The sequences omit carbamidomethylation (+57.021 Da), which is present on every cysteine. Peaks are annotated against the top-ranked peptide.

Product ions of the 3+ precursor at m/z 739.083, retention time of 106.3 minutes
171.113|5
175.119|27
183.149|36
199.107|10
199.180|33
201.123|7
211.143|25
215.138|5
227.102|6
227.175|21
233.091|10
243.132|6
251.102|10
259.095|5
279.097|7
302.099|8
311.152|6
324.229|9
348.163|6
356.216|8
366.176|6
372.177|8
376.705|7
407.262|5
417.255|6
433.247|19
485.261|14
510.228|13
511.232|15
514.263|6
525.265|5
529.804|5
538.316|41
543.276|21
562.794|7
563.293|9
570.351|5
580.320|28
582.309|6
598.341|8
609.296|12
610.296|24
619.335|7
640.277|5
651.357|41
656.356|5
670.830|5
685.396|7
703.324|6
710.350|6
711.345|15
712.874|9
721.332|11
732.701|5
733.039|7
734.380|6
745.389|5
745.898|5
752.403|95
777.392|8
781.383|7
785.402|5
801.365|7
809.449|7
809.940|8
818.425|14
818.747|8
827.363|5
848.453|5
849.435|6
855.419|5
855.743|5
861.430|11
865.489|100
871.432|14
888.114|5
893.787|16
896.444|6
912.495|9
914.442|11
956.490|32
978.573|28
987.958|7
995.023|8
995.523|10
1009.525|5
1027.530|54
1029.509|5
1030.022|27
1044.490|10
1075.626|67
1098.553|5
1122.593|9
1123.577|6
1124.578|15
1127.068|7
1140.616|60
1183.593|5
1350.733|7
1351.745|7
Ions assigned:
175.119 → y1+
183.149 → internal IP-CO
199.180 → a2+
211.143 → internal IP
215.138 → internal LT
227.175 → b2+
243.132 → internal LE
302.099 → internal ADD
324.229 → internal IPI
356.216 → b3+
372.177 → internal LEE
376.705 → y6++
417.255 → y3+
433.247 → y7++
485.261 → b4+
514.263 → b9++
529.804 → y9-NH3++
538.316 → y9++
563.293 → y4-NH3+
570.351 → a5+
580.320 → y4+
598.341 → b5+
619.335 → b11++
651.357 → y5+
752.403 → y6+
809.449 → y14++
809.940 → b15-NH3++
848.453 → y7-NH3+
865.489 → y7+
912.495 → b8+
978.573 → y8+
995.023 → y17++
995.523 → y17++ 13C
1009.525 → b9-H2O+
1027.530 → b9+
1075.626 → y9+
1122.593 → b10-H2O+
1123.577 → b10-NH3+
1140.616 → b10+
1350.733 → b12+
1351.745 → b12+ 13C
Best candidate: LLEELKADDIPILTAYNKR [99%]
Mods: none; Molecular formula: C100H167N25O31; Monoisotopic mass: 2214.2260 Da; Protein match: GTPase HflX (hflX, A0ABN3Z9Y5); Protein's organism: Bacillus atrophaeus; Precursor neutral mass: 2214.227 Da

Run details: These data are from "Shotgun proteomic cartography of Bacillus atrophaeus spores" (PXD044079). Species: Bacillus atrophaeus ATCC 9372. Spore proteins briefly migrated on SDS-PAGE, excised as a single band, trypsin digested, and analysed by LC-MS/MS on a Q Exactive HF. Digested with trypsin. The experiment used Q Exactive HF as its mass spectrometer.